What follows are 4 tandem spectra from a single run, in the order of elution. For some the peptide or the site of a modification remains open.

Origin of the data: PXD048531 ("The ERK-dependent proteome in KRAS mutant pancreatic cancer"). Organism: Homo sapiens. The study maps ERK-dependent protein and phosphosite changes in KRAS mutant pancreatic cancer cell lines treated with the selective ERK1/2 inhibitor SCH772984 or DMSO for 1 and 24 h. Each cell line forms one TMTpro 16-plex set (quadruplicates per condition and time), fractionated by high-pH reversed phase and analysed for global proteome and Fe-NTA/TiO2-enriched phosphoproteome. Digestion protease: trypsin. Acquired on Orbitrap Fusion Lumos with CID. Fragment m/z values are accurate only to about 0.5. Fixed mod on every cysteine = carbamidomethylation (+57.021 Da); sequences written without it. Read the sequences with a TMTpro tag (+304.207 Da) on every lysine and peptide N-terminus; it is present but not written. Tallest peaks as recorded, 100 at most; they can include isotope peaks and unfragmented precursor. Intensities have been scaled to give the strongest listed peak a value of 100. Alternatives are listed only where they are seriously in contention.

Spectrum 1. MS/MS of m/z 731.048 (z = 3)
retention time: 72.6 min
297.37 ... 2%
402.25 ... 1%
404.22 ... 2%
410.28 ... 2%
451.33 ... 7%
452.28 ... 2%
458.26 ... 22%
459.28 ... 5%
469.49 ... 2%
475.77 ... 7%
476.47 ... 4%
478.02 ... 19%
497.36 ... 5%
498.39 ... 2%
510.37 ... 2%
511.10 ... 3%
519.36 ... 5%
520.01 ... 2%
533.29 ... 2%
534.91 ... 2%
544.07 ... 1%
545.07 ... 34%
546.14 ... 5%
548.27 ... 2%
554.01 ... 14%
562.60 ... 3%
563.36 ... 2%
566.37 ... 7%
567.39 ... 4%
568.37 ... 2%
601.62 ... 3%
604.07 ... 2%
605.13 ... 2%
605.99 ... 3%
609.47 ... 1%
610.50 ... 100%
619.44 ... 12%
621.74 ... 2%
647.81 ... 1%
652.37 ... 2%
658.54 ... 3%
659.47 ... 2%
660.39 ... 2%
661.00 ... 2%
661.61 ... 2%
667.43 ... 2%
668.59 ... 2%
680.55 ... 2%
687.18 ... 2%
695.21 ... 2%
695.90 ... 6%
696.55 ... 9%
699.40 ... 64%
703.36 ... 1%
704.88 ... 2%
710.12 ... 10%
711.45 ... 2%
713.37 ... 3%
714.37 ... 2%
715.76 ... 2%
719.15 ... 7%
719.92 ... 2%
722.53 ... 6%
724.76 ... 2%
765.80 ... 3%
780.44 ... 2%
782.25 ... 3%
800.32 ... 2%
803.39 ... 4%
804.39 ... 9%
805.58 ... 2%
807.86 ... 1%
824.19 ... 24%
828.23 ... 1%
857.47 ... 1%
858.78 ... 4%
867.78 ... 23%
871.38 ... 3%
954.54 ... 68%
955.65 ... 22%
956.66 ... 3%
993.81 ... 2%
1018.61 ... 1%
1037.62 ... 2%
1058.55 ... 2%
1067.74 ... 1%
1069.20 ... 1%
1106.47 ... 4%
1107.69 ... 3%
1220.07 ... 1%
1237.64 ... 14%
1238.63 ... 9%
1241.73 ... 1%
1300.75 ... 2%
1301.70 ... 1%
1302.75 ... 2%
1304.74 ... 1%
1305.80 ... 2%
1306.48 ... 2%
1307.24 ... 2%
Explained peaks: 458.26 y4 | 545.07 y5 | 658.54 y6 | 954.54 y9 | 478.02 y9^2 | 803.39 b5 | 1237.64 b9 | 619.44 b9^2 | 824.19 b13^2 | 867.78 b14^2 | 1106.47 b8-H2O | 610.50 b9-H2O^2 | 459.28 y4 M+1 | 546.14 y5 M+1 | 659.47 y6 M+1 | 955.65 y9 M+1 | 1238.63 b9 M+1
Suggested sequence: ASNPEFSSIPAQISPEGR
Estimated confidence: 99%
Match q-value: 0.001
Protein's organism: Homo sapiens
Measured neutral mass: 2190.122 Da
Order taken from the database: A1-E5, F6-I9, P10-Q12, P15-R18

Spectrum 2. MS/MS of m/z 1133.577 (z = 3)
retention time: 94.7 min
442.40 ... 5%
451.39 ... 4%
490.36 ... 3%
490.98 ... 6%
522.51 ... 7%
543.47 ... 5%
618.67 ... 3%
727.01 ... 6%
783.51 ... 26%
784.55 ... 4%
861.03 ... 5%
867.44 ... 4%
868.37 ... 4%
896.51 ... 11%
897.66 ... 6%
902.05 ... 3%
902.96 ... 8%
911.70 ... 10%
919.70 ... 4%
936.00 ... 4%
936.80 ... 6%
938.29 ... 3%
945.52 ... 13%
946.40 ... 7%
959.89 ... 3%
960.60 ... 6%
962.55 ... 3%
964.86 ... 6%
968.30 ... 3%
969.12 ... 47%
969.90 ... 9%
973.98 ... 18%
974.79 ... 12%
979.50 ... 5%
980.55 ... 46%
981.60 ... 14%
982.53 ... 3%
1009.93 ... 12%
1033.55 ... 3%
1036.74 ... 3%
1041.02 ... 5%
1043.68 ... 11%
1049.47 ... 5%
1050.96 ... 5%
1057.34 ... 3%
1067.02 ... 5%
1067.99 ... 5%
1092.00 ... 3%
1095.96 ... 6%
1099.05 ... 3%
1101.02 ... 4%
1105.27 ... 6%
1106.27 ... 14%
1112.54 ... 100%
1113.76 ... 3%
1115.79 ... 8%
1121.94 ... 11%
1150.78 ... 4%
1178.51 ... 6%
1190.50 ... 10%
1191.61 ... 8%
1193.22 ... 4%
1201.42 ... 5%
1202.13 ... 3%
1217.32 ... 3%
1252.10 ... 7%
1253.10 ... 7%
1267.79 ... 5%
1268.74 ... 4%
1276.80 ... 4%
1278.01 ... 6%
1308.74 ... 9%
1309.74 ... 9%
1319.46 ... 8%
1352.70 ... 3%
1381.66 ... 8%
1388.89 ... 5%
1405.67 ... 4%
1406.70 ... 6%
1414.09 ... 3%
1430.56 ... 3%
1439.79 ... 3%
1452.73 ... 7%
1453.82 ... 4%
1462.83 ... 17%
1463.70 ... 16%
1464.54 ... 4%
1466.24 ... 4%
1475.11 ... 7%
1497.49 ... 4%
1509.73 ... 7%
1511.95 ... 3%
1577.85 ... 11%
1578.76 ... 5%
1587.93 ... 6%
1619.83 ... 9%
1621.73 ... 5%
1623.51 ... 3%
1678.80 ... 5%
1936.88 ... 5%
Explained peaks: 451.39 y1 | 783.51 y4 | 896.51 y5 | 1043.68 y6 | 1190.50 y7 | 1405.67 y9 | 1462.83 y10 | 442.40 b1 | 543.47 b2 | 867.44 b6 | 980.55 b7 | 911.70 b16^2 | 1936.88 b17 | 969.12 b17^2 | 1041.02 b19^2 | 1105.27 b20^2 | 1252.10 b22^2 | 1308.74 b23^2 | 962.55 b7-H2O | 1267.79 b10-H2O | 902.96 b16-H2O^2 | 784.55 y4 M+1 | 897.66 y5 M+1 | 981.60 b7 M+1 | 1191.61 y7 M+1 | 1268.74 b10-H2O M+1 | 1463.70 y10 M+1
Suggested sequence: HTGPGILSM[Oxidation]ANAGPN[Ammonia-loss]TNGSQFFICTAK
Estimated confidence: 55%
Alternative assignments: HTGPGILSM[Oxidation]ANAGPNTN[Ammonia-loss]GSQFFICTAK 10%; HTGPGILSM[Oxidation]AN[Ammonia-loss]AGPNTNGSQFFICTAK 5%
Measured neutral mass: 3397.709 Da

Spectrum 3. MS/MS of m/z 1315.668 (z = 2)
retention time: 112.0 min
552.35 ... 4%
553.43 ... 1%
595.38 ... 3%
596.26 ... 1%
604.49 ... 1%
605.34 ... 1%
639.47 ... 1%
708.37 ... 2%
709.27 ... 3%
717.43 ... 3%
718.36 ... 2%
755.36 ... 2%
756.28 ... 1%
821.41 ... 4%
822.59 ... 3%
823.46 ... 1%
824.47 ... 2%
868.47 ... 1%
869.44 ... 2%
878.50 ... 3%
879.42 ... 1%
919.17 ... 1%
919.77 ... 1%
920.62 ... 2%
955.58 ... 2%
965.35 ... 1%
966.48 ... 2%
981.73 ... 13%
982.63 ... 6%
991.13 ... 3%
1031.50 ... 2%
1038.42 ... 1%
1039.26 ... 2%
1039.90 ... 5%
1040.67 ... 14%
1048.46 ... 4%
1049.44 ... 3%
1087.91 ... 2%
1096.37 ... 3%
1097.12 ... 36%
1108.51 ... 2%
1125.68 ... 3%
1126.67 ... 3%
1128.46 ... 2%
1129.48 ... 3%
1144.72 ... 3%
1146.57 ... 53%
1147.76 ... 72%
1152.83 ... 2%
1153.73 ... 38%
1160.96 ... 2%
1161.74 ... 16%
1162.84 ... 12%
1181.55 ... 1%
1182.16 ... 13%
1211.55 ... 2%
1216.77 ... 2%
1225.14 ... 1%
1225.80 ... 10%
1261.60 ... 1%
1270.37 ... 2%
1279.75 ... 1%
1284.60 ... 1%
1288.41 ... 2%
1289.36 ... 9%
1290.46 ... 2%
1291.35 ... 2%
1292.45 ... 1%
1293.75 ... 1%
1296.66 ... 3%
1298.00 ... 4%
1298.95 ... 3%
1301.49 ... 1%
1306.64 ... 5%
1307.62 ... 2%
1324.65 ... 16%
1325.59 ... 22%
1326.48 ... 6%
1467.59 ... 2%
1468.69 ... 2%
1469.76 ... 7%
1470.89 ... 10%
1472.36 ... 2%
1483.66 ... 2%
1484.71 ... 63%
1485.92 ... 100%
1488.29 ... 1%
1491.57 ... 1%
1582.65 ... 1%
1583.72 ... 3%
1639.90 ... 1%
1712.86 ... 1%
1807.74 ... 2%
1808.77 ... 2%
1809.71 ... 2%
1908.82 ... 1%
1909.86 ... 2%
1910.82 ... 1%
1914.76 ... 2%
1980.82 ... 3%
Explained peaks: 552.35 y5 | 1146.57 y11 | 1469.76 y13 | 717.43 b4 | 1048.46 b7 | 1161.74 b8 | 1324.65 b9 | 1484.71 b10 | 1807.74 b13 | 1296.66 a9 | 553.43 y5 M+1 | 718.36 b4 M+1 | 1049.44 b7 M+1 | 1162.84 b8 M+1
Suggested sequence: EGILSDEIYCPPETAVLLGSY
Estimated confidence: 99%
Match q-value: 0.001
Protein's organism: Homo sapiens
Measured neutral mass: 2629.321 Da
Order taken from the database: E1-L4, S5-E7, P11-E13, T14-V16, L17-Y21

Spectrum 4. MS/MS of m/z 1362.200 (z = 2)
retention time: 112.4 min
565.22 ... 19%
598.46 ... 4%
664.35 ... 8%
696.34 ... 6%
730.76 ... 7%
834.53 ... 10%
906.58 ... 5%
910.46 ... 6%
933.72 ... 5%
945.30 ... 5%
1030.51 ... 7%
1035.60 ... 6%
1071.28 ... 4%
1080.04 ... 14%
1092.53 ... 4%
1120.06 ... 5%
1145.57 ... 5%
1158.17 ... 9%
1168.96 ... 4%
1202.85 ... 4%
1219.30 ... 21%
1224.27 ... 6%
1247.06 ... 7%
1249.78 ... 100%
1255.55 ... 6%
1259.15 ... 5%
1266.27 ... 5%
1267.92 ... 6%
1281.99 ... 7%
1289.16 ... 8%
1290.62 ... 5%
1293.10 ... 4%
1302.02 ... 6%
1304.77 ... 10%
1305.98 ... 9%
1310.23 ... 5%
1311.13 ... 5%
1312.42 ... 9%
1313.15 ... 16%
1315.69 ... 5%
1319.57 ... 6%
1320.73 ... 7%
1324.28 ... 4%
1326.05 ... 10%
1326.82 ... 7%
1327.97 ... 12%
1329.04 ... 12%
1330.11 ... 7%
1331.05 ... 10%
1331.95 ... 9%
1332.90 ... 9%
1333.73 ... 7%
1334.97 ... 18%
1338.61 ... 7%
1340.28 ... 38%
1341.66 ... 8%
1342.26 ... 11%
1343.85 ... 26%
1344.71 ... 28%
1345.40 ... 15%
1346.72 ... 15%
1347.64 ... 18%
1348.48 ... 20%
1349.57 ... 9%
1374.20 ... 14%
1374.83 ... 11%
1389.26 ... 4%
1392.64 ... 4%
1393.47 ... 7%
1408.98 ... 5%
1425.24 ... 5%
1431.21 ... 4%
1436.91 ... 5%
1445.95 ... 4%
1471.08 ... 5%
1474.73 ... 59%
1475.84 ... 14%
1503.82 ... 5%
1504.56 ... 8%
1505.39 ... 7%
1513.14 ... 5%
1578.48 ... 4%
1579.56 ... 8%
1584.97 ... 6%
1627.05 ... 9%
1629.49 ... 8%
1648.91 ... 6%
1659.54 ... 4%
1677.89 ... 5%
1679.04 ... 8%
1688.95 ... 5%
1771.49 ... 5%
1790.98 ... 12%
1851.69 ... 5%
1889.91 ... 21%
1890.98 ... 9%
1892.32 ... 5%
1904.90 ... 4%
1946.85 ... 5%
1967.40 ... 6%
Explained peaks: 565.22 y5 | 664.35 y6 | 834.53 y8 | 1474.73 y14 | 1688.95 y16 | 696.34 b3 | 906.58 b5 | 1035.60 b6 | 1249.78 b8 | 1346.72 b9 | 1677.89 b12 | 1790.98 b13 | 1889.91 b14 | 1946.85 b15 | 1475.84 y14 M+1 | 1890.98 b14 M+1
Suggested sequence: YVEPIEDVPCGNIVGLVGVDQF
Estimated confidence: 99%
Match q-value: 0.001
Protein's organism: Homo sapiens
Measured neutral mass: 2722.385 Da
Order taken from the database: Y1-E3, P4-I5, D7-V8, C10-N12, G18-F22